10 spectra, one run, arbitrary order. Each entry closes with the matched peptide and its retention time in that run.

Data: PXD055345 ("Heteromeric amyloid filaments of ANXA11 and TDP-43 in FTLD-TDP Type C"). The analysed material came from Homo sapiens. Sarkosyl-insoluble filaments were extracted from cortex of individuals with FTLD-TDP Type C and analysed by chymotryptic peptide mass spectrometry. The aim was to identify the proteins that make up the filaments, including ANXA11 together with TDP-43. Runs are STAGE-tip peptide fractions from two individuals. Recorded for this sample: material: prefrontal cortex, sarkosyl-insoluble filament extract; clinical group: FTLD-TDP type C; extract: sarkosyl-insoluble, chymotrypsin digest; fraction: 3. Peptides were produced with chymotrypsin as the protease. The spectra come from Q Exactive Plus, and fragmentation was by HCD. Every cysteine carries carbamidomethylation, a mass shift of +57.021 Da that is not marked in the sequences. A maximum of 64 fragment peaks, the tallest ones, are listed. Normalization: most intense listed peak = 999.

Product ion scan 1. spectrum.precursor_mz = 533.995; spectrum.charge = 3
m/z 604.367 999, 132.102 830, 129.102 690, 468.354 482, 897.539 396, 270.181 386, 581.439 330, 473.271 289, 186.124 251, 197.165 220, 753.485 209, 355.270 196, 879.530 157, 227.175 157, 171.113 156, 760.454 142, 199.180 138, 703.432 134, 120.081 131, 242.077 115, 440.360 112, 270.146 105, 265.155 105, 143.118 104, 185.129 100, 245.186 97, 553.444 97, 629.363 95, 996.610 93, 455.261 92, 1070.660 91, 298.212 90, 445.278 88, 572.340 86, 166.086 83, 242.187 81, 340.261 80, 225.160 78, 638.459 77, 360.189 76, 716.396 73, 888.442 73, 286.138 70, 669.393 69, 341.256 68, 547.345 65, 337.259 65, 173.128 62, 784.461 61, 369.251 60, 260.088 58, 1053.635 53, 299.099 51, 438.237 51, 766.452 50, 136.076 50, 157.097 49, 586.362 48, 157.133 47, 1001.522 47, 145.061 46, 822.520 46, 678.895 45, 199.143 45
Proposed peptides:
1) KLLIIGDSGVGKSSLL, probability 0.99
Assigned peaks: 604.367 is y6, 132.102 is y1, 129.102 is internal GV-CO, 468.354 is b4, 897.539 is b9, 581.439 is b5, 186.124 is internal GK, 753.485 is b7, 355.270 is b3, 879.530 is b9-H2O, 227.175 is y2-H2O, 171.113 is internal IG, 760.454 is y8, 703.432 is y7, 242.077 is internal GDS-H2O, 440.360 is a4, 143.118 is internal IG-CO, 245.186 is y2, 553.444 is a5, 996.610 is b10, 242.187 is b2, 340.261 is internal LLI, 225.160 is b2-NH3, 638.459 is b6, 360.189 is internal GKSS, 286.138 is internal IGD, 669.393 is b14-H2O 2+, 547.345 is y5, 337.259 is b3-H2O, 260.088 is internal GDS, 1053.635 is b11, 157.097 is internal GV, 586.362 is y6-H2O, 1001.522 is y11-H2O, 145.061 is internal SG
RT: 91.2 min

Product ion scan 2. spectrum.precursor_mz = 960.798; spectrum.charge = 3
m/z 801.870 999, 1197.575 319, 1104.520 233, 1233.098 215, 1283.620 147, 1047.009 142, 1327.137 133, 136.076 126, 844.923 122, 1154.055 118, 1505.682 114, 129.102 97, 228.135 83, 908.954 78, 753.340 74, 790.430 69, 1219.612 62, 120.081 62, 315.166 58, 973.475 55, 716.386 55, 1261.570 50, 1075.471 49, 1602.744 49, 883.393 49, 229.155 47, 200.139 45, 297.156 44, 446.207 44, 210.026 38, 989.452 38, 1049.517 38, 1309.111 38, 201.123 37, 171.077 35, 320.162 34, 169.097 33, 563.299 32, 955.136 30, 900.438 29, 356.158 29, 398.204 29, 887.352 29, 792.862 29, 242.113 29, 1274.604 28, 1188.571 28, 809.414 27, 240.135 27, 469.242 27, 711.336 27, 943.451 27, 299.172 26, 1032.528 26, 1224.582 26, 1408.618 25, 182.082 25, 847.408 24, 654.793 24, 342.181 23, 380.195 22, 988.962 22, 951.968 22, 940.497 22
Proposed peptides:
1) GGISTASVDFEQPTRDGLGSDNIGSRML, probability 0.99
Assigned peaks: 1197.575 is y22 2+, 1104.520 is y20 2+, 1233.098 is y23 2+, 1283.620 is y24 2+, 1047.009 is y19 2+, 1327.137 is y25 2+, 844.923 is y16 2+, 1154.055 is y21 2+, 228.135 is b3, 908.954 is y17 2+, 790.430 is y7, 1219.612 is y12, 120.081 is imm(F), 315.166 is b4, 973.475 is y18 2+, 200.139 is a3, 297.156 is b4-H2O, 1049.517 is y10, 201.123 is internal IS, 563.299 is y5, 955.136 is parent-NH3 3+, 900.438 is y17-NH3 2+, 398.204 is b5-H2O, 1274.604 is y24-H2O 2+, 1188.571 is y22-H2O 2+, 469.242 is b6-H2O, 1224.582 is y23-NH3 2+
RT: 91.2 min

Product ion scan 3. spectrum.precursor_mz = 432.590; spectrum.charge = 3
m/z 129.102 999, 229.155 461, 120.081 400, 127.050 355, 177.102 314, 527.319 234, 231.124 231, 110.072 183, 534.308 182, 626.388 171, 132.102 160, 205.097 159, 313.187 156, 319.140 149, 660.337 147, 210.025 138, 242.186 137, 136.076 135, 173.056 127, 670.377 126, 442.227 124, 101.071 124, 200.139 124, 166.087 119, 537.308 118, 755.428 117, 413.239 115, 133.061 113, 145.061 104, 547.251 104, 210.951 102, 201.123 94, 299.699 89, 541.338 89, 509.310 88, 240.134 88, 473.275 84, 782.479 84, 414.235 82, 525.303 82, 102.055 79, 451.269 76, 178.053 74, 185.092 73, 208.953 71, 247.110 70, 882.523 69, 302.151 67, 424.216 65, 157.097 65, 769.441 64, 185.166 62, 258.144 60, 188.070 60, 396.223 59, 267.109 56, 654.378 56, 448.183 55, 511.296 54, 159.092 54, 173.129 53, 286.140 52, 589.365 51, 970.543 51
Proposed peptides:
1) GDLKLVEKPSPL, probability 0.99
Assigned peaks: 229.155 is y2, 527.319 is b5, 534.308 is b10 2+, 626.388 is b6, 132.102 is y1, 313.187 is internal KPS, 173.056 is b2, 670.377 is y6, 442.227 is internal EKPS, 755.428 is b7, 413.239 is y4, 145.061 is a2, 541.338 is y5, 509.310 is b5-H2O, 414.235 is b4, 525.303 is b10-H2O 2+, 102.055 is imm(E), 882.523 is y8, 769.441 is y7, 258.144 is a3, 396.223 is b4-H2O, 286.140 is b3
RT: 62.6 min

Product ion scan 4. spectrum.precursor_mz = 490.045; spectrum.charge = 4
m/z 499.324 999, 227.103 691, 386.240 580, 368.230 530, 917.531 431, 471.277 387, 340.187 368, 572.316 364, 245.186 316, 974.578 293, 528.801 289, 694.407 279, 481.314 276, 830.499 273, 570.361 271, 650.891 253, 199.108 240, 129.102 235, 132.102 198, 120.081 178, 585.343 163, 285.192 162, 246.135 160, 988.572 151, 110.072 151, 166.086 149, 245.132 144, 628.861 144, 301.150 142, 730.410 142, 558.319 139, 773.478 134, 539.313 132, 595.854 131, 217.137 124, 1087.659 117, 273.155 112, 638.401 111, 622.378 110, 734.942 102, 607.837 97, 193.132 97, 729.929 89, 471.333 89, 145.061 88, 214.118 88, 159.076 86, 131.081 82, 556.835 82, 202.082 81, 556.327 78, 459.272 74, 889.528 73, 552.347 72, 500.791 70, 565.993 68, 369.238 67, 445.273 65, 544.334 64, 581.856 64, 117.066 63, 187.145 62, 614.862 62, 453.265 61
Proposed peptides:
1) KGVTIASGGVLPRIHPELL, probability 0.99
Assigned peaks: 499.324 is b5, 227.103 is internal PE, 386.240 is b4, 368.230 is b4-H2O, 471.277 is y4, 340.187 is internal PEL, 245.186 is y2, 974.578 is y8, 694.407 is y13 2+, 481.314 is b5-H2O, 570.361 is b6, 650.891 is y12 2+, 199.108 is internal PE-CO, 132.102 is y1, 285.192 is b3, 110.072 is imm(H), 301.150 is internal SGGV, 1087.659 is y9, 622.378 is y11 2+, 734.942 is b15-H2O 2+, 729.929 is y14 2+, 471.333 is a5, 145.061 is internal SG, 214.118 is internal GGV, 159.076 is internal AS, 131.081 is internal AS-CO, 202.082 is internal SGG, 552.347 is b6-H2O, 544.334 is y9 2+, 117.066 is internal SG-CO, 453.265 is y4-H2O
RT: 91.3 min

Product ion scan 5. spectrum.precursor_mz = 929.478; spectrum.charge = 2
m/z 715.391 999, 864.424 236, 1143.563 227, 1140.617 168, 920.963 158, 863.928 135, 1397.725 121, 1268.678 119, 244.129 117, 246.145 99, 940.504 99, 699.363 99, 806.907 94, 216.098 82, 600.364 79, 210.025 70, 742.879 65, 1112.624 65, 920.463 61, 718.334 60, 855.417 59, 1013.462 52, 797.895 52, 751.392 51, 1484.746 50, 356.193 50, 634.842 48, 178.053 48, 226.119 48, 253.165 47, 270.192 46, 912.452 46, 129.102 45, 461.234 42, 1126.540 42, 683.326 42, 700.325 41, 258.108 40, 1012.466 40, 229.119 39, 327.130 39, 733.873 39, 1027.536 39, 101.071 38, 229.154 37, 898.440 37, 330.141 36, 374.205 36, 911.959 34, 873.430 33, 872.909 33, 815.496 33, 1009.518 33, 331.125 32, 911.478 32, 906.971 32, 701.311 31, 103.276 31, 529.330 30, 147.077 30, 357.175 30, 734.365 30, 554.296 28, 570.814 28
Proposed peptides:
1) LRKMADPQSIQESQNL, probability 0.99
Assigned peaks: 715.391 is b6, 864.424 is y15-NH3 2+, 1143.563 is y10, 1140.617 is b10, 920.963 is parent-NH3 2+, 863.928 is b15 2+, 1397.725 is b12, 1268.678 is b11, 246.145 is y2, 940.504 is b8, 699.363 is b12 2+, 806.907 is b14 2+, 216.098 is internal QS, 600.364 is b5, 742.879 is b13 2+, 1112.624 is a10, 718.334 is y6, 855.417 is b15-NH3 2+, 1484.746 is b13, 356.193 is y3-H2O, 634.842 is b11 2+, 226.119 is internal PQ, 253.165 is b2-NH3, 270.192 is b2, 461.234 is y4, 1126.540 is y10-NH3, 700.325 is y6-H2O, 258.108 is internal QE, 229.119 is y2-NH3, 733.873 is b13-H2O 2+, 1027.536 is b9, 101.071 is imm(Q), 330.141 is internal SQN, 374.205 is y3, 1009.518 is b9-H2O, 701.311 is y6-NH3, 529.330 is b4, 357.175 is y3-NH3, 734.365 is b13-NH3 2+, 554.296 is internal PQSIQ, 570.814 is b10 2+
RT: 49.1 min

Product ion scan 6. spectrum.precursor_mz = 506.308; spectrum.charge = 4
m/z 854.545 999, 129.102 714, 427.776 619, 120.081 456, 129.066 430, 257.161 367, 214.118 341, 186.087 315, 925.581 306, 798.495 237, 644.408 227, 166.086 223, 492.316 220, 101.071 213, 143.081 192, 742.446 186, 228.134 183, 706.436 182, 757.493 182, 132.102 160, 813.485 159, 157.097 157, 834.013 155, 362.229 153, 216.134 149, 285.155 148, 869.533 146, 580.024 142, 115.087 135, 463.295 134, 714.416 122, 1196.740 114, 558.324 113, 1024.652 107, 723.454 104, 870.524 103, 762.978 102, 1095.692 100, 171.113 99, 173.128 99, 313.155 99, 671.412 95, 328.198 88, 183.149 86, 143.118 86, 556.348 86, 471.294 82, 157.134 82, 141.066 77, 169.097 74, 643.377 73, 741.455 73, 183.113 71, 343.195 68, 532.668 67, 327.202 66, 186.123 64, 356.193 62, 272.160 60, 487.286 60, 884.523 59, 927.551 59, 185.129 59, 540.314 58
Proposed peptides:
1) AGGVAAAISKTAVAPIERVKL, probability 0.99
Assigned peaks: 854.545 is y7, 129.102 is internal GV-CO, 427.776 is y7 2+, 129.066 is b2, 257.161 is a4, 214.118 is internal GGV, 186.087 is b3, 925.581 is y8, 798.495 is y15 2+, 644.408 is y5, 101.071 is a2, 143.081 is internal AA, 228.134 is internal GVA, 706.436 is y13 2+, 757.493 is y6, 132.102 is y1, 157.097 is internal GV, 834.013 is y16 2+, 216.134 is internal SK, 285.155 is b4, 869.533 is y17 2+, 580.024 is y17 3+, 115.087 is internal AA-CO, 463.295 is y8 2+, 1196.740 is y11, 1024.652 is y9, 723.454 is internal PIERVK, 762.978 is y14 2+, 1095.692 is y10, 171.113 is internal VA, 328.198 is a5, 143.118 is internal VA-CO, 556.348 is y16 3+, 471.294 is y13 3+, 157.134 is internal AI-CO, 169.097 is internal AP, 343.195 is internal AAIS, 532.668 is y15 3+, 327.202 is internal AAAI, 356.193 is b5, 272.160 is internal AIS, 185.129 is internal AI, 540.314 is b13-H2O 2+
RT: 89.1 min

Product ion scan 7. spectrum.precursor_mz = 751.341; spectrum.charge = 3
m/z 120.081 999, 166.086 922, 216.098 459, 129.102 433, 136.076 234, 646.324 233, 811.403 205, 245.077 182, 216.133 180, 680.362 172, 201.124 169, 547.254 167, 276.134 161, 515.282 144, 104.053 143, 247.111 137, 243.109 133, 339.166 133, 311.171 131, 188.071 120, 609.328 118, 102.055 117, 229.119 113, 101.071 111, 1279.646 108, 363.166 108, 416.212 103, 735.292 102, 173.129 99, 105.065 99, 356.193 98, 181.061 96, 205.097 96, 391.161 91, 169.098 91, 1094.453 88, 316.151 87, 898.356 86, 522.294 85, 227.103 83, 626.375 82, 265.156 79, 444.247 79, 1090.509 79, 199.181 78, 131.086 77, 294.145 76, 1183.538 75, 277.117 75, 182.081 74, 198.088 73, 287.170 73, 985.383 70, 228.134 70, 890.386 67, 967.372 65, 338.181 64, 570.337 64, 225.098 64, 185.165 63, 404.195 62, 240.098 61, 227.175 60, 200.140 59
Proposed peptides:
1) SQFQDEYSLDEVMASKEVF, probability 0.99
Assigned peaks: 120.081 is imm(F), 166.086 is y1, 216.098 is b2, 136.076 is imm(Y), 811.403 is y7, 245.077 is internal DE, 216.133 is internal SK, 680.362 is y6, 201.124 is internal SL, 276.134 is internal QF, 104.053 is imm(M), 609.328 is y5, 102.055 is imm(E), 229.119 is internal LD, 101.071 is imm(Q), 363.166 is b3, 416.212 is internal ASKE, 735.292 is b6, 173.129 is internal SL-CO, 391.161 is internal FQD, 316.151 is internal SLD, 898.356 is b7, 522.294 is y4, 265.156 is y2, 444.247 is internal SKEV, 198.088 is b2-H2O, 287.170 is internal ASK, 985.383 is b8, 967.372 is b8-H2O, 404.195 is internal QFQ
RT: 96.5 min

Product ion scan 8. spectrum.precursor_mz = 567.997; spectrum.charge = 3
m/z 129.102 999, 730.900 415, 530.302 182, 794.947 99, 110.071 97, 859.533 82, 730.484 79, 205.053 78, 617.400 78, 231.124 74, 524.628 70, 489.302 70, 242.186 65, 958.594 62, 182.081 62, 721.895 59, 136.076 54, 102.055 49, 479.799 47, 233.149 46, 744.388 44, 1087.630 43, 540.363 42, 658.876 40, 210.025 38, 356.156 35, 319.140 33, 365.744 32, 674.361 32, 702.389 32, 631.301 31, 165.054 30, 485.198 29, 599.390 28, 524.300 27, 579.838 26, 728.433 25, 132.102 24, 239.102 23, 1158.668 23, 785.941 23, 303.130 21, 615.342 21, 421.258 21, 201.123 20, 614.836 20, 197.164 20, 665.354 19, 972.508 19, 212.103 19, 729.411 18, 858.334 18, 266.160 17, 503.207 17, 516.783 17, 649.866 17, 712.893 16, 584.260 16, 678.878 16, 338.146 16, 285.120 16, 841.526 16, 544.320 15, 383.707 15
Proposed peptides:
1) IKGSGTAEVELKKGATL, probability 0.99
Assigned peaks: 730.900 is y15 2+, 530.302 is y16 3+, 794.947 is y16 2+, 859.533 is y8, 730.484 is y7, 617.400 is y6, 489.302 is y5, 242.186 is b2, 958.594 is y9, 721.895 is y15-H2O 2+, 102.055 is imm(E), 479.799 is y9 2+, 233.149 is y2, 744.388 is b8, 1087.630 is y10, 658.876 is y13 2+, 365.744 is y7 2+, 702.389 is y14 2+, 599.390 is y6-H2O, 579.838 is y11 2+, 132.102 is y1, 1158.668 is y11, 785.941 is b16 2+, 303.130 is internal GSGT, 615.342 is b7, 421.258 is y8-H2O 2+, 972.508 is b10, 649.866 is y13-H2O 2+, 544.320 is y10 2+
RT: 43.0 min

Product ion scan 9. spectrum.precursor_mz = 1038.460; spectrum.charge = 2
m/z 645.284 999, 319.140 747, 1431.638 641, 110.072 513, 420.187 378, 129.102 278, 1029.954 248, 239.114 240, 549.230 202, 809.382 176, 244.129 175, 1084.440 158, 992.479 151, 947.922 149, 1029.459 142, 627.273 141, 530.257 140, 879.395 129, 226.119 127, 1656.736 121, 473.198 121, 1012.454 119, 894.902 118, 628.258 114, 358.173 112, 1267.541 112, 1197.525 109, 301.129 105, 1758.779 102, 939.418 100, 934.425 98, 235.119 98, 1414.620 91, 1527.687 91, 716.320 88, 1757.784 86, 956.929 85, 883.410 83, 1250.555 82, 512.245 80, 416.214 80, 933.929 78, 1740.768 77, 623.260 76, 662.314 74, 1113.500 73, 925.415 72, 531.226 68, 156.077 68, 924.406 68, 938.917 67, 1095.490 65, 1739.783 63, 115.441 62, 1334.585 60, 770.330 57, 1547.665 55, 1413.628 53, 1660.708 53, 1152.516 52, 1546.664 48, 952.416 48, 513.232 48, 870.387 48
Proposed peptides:
1) ATDKNDPHLCDFIETHY, probability 0.99
Assigned peaks: 645.284 is b6, 319.140 is y2, 1431.638 is y11, 110.072 is imm(H), 420.187 is y3, 1029.954 is parent-NH3 2+, 239.114 is internal TH, 549.230 is y4, 809.382 is y6, 244.129 is internal DK, 1084.440 is y8, 992.479 is b9, 947.922 is b16 2+, 1029.459 is parent-H2O 2+, 627.273 is b6-H2O, 530.257 is b5, 879.395 is b8, 1656.736 is b14, 473.198 is internal DKND, 894.902 is y14 2+, 628.258 is b6-NH3, 358.173 is internal DKN, 1267.541 is b11, 1197.525 is y9, 301.129 is y2-H2O, 1758.779 is b15 iso1, 939.418 is b16-NH3 2+, 235.119 is internal PH, 1414.620 is y11-H2O iso1, 1527.687 is b13, 716.320 is y11 2+, 1757.784 is b15, 512.245 is b5-H2O, 416.214 is b4, 623.260 is internal PHLCD, 662.314 is y5, 925.415 is y7 iso1, 924.406 is y7, 938.917 is b16-H2O 2+, 1739.783 is b15-H2O, 1334.585 is y10, 770.330 is internal PHLCDF, 1547.665 is y12 iso1, 1413.628 is y11-H2O, 1660.708 is y13, 1152.516 is b10, 1546.664 is y12, 952.416 is y15 2+, 513.232 is b5-NH3, 870.387 is b15-H2O 2+
RT: 73.7 min

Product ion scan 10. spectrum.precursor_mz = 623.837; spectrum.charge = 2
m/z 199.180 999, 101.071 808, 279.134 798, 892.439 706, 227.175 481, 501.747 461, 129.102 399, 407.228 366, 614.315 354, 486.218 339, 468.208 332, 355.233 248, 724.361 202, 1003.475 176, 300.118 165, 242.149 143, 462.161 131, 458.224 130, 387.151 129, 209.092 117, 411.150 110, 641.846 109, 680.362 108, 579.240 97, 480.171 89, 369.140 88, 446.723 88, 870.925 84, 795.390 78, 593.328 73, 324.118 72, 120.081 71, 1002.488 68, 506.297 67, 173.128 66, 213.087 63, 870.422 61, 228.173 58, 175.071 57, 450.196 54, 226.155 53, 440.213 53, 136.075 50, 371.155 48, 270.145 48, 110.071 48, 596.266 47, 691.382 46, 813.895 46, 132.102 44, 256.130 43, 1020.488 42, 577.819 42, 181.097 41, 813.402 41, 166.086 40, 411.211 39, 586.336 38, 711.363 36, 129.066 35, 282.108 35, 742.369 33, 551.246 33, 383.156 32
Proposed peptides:
1) LIQPDSSVKPY, probability 0.99
Assigned peaks: 199.180 is a2, 101.071 is imm(Q), 279.134 is y2, 892.439 is y8, 227.175 is b2, 501.747 is y9-H2O 2+, 407.228 is y3, 614.315 is internal PDSSVK, 486.218 is internal PDSSV, 355.233 is b3, 1003.475 is y9-NH3, 300.118 is internal PDS, 242.149 is internal IQ, 387.151 is internal PDSS, 680.362 is y6, 446.723 is y8 2+, 795.390 is y7, 593.328 is y5, 1002.488 is y9-H2O, 506.297 is y4, 213.087 is internal PD, 175.071 is internal SS, 226.155 is internal KP, 136.075 is imm(Y), 282.108 is internal PDS-H2O
RT: 52.6 min